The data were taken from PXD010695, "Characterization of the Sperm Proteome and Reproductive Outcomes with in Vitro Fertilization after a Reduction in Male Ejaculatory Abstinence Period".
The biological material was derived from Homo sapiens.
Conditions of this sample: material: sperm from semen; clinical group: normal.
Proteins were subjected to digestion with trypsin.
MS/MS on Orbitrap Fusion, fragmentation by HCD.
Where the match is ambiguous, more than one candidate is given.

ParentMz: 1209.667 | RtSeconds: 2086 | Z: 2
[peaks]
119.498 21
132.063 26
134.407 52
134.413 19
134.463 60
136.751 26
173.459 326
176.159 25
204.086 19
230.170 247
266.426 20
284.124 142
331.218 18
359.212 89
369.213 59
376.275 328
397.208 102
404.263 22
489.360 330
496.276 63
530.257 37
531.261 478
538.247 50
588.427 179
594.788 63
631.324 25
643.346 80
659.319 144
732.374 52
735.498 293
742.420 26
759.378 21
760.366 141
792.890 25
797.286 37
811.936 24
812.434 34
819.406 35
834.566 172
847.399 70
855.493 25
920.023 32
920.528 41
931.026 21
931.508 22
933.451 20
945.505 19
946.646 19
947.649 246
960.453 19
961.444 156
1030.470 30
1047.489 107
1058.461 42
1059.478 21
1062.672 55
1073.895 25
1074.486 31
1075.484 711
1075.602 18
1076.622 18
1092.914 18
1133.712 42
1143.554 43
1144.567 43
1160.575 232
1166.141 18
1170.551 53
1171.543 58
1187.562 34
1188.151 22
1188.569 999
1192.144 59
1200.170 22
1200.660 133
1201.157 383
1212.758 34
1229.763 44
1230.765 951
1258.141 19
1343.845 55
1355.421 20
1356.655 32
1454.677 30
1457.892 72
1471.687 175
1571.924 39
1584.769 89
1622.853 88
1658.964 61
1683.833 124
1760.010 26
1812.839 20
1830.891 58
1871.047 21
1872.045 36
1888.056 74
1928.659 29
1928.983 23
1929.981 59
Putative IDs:
1) (tmt)-EGDQTSNNIPADIVFVLK(tmt), very strong, 99%
Mods: a TMT 6/10/11-plex tag on the N-terminus and a TMT 6/10/11-plex tag on K18 | Calculated monoisotopic mass: 2417.3208 Da | Taxon: Homo sapiens | Stretches of unproven order: G2-D3
What each peak is: y1 = 376.275 | y2 = 489.360 | y3 = 588.427 | y4 = 735.498 | y5 = 834.566 | y6 = 947.649 | y7 = 1062.672 | y8 = 1133.712 | y9 = 1230.765 | y10 = 1343.845 | y11 = 1457.892 | y12 = 1571.924 | y13 = 1658.964 | y14 = 1760.010 | b1 = 359.212 | b3 = 531.261 | b4 = 659.319 | b5 = 760.366 | b6 = 847.399 | b7 = 961.444 | b8 = 1075.484 | b9 = 1188.569 | b11 = 1356.655 | b12 = 1471.687 | b13 = 1584.769 | b14 = 1683.833 | b15 = 1830.891 | b16 = 1929.981 | y9-H2O = 1212.758 | y15-NH3 = 1871.047 | b8-NH3 = 1058.461 | b9-H2O = 1170.551 | b9-NH3 = 1171.543 | a1 = 331.218 | a4 = 631.324 | a5 = 732.374 | a6 = 819.406 | a7 = 933.451 | a8 = 1047.489 | a9 = 1160.575 | prec-H2O²⁺ = 1200.660 | prec-NH3²⁺ = 1201.157 | internal PAD = 284.124 | internal IPAD = 397.208 | internal PADIV = 496.276 | internal PADIVF = 643.346 | intact tag = 230.170 | y15-NH3 isotope = 1872.045